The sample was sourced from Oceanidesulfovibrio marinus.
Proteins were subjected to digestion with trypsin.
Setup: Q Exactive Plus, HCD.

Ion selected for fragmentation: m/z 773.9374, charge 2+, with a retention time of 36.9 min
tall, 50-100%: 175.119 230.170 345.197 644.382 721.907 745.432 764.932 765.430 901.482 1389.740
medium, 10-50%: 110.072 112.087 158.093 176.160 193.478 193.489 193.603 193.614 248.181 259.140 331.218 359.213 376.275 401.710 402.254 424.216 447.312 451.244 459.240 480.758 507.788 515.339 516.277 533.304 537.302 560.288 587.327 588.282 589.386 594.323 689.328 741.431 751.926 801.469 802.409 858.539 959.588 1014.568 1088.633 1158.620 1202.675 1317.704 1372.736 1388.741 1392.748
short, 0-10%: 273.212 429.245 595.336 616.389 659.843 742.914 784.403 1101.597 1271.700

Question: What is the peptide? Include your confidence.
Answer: [TMT6plex]-DNETIVISGLTR, 99%

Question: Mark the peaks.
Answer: y1 175.12, y5 533.30, y8 858.54, y9 959.59, y10 1088.63, y11 1202.68, b1 345.20, b2 459.24, b3 588.28, b4 689.33, b5 802.41, b6 901.48, b7 1014.57, b8 1101.60, b9 1158.62, b10 1271.70, y1-17 158.09, y2-17 259.14, y4-17 429.25, y5-17 516.28, b5-18 784.40, a3 560.29, parent-18(2+) 764.93, immonium R-17 112.09, intact tag 230.17, parent-18(2+) iso1 765.43

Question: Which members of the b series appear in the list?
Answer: b1, b2, b3, b4, b5, b6, b7, b8, b9 and b10.